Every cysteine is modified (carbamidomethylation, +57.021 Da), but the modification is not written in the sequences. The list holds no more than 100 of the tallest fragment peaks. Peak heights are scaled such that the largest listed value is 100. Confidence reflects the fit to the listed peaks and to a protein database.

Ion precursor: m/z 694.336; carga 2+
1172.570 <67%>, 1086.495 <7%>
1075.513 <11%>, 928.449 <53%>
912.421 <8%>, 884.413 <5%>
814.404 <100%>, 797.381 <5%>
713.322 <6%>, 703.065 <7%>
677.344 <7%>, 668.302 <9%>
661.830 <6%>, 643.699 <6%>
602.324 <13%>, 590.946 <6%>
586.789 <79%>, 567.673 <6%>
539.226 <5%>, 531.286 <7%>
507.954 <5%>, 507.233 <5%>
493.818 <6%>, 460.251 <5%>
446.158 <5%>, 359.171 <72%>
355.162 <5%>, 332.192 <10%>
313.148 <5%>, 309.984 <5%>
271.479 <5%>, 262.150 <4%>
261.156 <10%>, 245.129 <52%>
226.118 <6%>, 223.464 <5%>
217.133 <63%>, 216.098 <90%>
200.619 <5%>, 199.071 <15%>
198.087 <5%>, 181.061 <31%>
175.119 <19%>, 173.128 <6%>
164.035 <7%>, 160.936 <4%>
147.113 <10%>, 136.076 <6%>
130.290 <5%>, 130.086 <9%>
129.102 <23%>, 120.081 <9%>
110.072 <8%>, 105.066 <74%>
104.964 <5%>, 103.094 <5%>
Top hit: SQPFNPDAAQANK
Match confidence: almost certain
Mods: none
Formula: C59H90N18O21
Monoisotopic mass: 1386.6528 Da
From protein: Rap guanine nucleotide exchange factor 4 (Rapgef4, Q9EQZ6)
Position in protein: 966-978
Identified fragments:
| m/z | ion |
|---|---|
| 120.081 | imm F |
| 129.102 | y1-H2O+ |
| 130.086 | y1-NH3+ |
| 147.113 | y1+ |
| 198.087 | b2-H2O+ |
| 199.071 | b2-NH3+ |
| 216.098 | b2+ |
| 217.133 | int PF-CO |
| 226.118 | int QP |
| 245.129 | int PF |
| 261.156 | y2+ |
| 313.148 | b3+ |
| 332.192 | y3+ |
| 355.162 | int PDAA |
| 359.171 | int PFN |
| 460.251 | y4+ |
| 531.286 | y5+ |
| 586.789 | y11++ |
| 602.324 | y6+ |
| 797.381 | y8-NH3+ |
| 814.404 | y8+ |
| 928.449 | y9+ |
| 1075.513 | y10+ |
| 1172.570 | y11+ |

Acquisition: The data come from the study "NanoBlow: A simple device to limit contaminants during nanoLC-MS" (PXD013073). In terms of species, the sample is from Mus musculus. Sample conditions: material: brain tryptic digest; dose: 100 ng peptide injected. The proteins had been digested by trypsin. Data were collected with HCD fragmentation on Q Exactive.